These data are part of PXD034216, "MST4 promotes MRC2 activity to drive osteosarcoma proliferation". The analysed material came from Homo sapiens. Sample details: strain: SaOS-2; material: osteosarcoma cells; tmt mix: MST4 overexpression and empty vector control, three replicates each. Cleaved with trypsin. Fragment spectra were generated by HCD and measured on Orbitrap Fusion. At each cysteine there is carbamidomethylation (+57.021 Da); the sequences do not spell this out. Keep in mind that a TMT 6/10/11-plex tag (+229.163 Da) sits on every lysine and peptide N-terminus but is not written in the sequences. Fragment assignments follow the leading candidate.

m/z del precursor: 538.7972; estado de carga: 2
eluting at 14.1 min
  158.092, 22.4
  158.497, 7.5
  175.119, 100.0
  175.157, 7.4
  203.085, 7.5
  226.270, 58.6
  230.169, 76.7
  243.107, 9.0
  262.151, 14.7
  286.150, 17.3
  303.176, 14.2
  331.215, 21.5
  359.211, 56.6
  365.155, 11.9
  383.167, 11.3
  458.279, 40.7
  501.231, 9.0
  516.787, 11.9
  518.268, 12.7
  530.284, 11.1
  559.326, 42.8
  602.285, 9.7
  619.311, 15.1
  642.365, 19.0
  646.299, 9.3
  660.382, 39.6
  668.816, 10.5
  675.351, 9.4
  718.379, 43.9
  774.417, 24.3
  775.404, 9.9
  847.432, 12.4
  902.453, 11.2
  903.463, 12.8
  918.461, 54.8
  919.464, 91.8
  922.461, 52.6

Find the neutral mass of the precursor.
Multiplying (m/z − 1.00728) by 2 gives a neutral mass of 1075.580 Da.

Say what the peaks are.
158.092	y(1)-NH3+
175.119	y(1)+
230.169	whole tag
243.107	internal-NQ
286.150	y(2)-NH3+
303.176	y(2)+
331.215	a(1)+
359.211	b(1)+
458.279	b(2)+
518.268	y(4)+
530.284	parent-NH3++
559.326	b(3)+
602.285	y(5)-NH3+
619.311	y(5)+
642.365	b(4)-H2O+
660.382	b(4)+
718.379	y(6)+
774.417	b(5)+

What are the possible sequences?
EVTTNQR
Conf.: 0.99

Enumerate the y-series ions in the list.
y1, y2, y4, y5 and y6.

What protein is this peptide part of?
Telomerase Cajal body protein 1 (WRAP53, Q9BUR4), residues 410 to 416.

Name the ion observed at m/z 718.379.
The peak at m/z 718.379 is the ion y(6)+, which here means the last 6 residues (VTTNQR), charge 1+.